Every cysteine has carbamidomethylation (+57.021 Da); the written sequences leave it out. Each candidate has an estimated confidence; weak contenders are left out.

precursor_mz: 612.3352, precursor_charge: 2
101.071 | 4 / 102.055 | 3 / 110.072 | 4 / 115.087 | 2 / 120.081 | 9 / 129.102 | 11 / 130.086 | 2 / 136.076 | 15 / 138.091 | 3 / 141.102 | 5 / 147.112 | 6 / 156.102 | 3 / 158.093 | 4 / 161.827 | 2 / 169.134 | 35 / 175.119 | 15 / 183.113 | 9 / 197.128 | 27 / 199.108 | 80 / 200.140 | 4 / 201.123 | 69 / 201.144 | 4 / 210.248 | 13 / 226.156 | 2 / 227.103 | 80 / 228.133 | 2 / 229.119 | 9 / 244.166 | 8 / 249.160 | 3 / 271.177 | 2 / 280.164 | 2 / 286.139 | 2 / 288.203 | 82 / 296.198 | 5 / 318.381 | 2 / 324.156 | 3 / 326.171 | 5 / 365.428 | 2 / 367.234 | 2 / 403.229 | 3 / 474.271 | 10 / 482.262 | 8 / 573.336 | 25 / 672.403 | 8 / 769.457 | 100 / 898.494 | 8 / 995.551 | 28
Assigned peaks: 769.457 y7 | 288.203 y2 | 199.108 int. PE-CO | 227.103 int. PE | 201.123 a2 | 169.134 int. PV-CO | 995.551 y9 | 197.128 int. PV | 573.336 y5 | 175.119 y1 | 474.271 y4 | 229.119 b2 | 482.262 int. PVVAD | 898.494 y8 | 672.403 y6 | 296.198 int. PVV | 326.171 b3 | 158.093 y1-NH3 | 102.055 imm(E) | 324.156 int. PEP | 403.229 y3 | 271.177 y2-NH3 | 367.234 int. PVVA | 286.139 int. VAD
Assignment: DLPEPVVADLR (high)
Monoisotopic mass: 1222.6558 Da; Mass error: +0.1 ppm; Bond coverage: 9 of 10; Protein: Proline--tRNA ligase (proS, Q0K6Q0); Protein positions: 379-389; Neutral mass: 1222.656 Da

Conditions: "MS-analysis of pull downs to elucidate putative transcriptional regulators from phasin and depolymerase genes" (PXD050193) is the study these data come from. Species sampled: Cupriavidus necator H16. Proteins were cut into peptides with trypsin. The measurements were made on Q Exactive HF. The software merged each recognised isotope cluster into one peak at charge 1.